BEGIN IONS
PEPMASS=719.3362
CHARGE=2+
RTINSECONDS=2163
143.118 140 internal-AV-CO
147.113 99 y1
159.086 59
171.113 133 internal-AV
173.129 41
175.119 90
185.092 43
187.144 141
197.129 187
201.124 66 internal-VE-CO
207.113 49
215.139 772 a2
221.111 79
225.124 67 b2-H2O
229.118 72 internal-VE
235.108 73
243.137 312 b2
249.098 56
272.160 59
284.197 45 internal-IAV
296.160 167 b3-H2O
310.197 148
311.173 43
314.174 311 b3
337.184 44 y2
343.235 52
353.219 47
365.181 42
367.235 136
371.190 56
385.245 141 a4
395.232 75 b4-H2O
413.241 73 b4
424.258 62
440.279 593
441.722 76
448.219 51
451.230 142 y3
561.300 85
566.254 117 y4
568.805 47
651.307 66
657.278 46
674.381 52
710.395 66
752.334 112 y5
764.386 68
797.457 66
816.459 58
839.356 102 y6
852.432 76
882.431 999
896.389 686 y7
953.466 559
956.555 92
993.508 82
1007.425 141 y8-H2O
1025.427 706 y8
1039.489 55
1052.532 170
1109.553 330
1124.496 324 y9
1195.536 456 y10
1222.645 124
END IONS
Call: EIAVEGSWDNW[+3.9949]K 90%
Mods: oxidation to kynurenine on W11
Chemical formula: C64H92N16O22
Calculated mass: 1436.6572 Da
Bond coverage: 10 of 11
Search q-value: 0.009
Observed mass: 1436.658 Da

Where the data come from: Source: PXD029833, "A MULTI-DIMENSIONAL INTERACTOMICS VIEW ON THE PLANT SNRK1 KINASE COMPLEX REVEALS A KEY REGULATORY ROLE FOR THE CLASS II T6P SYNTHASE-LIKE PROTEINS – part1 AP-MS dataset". Sample origin: Arabidopsis thaliana. The protein sample was treated with trypsin for digestion.